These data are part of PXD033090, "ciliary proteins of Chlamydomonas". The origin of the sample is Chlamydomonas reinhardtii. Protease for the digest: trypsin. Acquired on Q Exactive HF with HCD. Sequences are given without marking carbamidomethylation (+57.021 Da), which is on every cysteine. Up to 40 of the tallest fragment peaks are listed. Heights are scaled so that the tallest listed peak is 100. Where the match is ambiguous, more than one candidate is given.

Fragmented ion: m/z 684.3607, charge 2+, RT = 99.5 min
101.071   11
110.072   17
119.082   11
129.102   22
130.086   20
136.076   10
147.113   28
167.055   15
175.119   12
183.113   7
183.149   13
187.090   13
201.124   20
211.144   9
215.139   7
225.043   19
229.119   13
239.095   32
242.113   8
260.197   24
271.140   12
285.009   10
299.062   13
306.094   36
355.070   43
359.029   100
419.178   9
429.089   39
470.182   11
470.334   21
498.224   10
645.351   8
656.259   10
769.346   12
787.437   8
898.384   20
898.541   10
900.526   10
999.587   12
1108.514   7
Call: TCAHWLEPILK
Certainty: 99%
Formula: C63H98N16O16S
Calculated mass: 1366.7067 Da
Precursor mass error: +0.1 ppm
Share of listed intensity explained: 29%
Bond coverage: 7 of 10
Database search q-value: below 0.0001
Neutral mass: 1366.707 Da
Peak identities:
imm H	110.072
y1-H2O	129.102
y1-NH3	130.086
y1	147.113
y2	260.197
b4	470.182
y4	470.334
b8^2	498.224
b5	656.259
b6	769.346
b7	898.384
y7	898.541